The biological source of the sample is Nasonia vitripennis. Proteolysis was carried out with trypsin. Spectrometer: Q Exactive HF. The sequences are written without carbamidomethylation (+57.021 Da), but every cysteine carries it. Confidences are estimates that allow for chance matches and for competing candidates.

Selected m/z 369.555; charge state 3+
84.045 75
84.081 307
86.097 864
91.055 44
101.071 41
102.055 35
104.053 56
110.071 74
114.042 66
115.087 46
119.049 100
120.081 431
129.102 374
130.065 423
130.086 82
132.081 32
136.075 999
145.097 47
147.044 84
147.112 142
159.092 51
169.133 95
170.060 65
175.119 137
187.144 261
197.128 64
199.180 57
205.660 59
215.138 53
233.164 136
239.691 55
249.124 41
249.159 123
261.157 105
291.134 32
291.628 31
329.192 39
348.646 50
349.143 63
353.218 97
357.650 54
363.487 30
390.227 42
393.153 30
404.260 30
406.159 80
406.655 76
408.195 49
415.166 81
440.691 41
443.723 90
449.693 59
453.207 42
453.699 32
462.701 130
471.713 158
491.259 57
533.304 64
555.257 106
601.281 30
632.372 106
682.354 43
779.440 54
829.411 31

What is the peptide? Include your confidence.
TIIFVETKR
Match confidence: very likely
Competing matches: none

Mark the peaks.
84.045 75 imm E-H2O
84.081 307 imm K-NH3
86.097 864 imm L/I
91.055 44 n/a
101.071 41 n/a
102.055 35 imm E
104.053 56 n/a
110.071 74 n/a
114.042 66 n/a
115.087 46 n/a
119.049 100 n/a
120.081 431 imm F
129.102 374 n/a
130.065 423 n/a
130.086 82 n/a
132.081 32 n/a
136.075 999 n/a
145.097 47 n/a
147.044 84 n/a
147.112 142 n/a
159.092 51 n/a
169.133 95 n/a
170.060 65 n/a
175.119 137 y1+
187.144 261 a2+
197.128 64 b2-H2O+
199.180 57 n/a
205.660 59 n/a
215.138 53 b2+
233.164 136 n/a
239.691 55 n/a
249.124 41 n/a
249.159 123 n/a
261.157 105 n/a
291.134 32 n/a
291.628 31 n/a
329.192 39 n/a
348.646 50 n/a
349.143 63 n/a
353.218 97 n/a
357.650 54 n/a
363.487 30 n/a
390.227 42 y6++
393.153 30 n/a
404.260 30 y3+
406.159 80 n/a
406.655 76 n/a
408.195 49 n/a
415.166 81 n/a
440.691 41 n/a
443.723 90 n/a
449.693 59 n/a
453.207 42 n/a
453.699 32 n/a
462.701 130 n/a
471.713 158 n/a
491.259 57 n/a
533.304 64 y4+
555.257 106 n/a
601.281 30 n/a
632.372 106 y5+
682.354 43 n/a
779.440 54 y6+
829.411 31 n/a

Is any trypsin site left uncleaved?
1 altogether: after K8.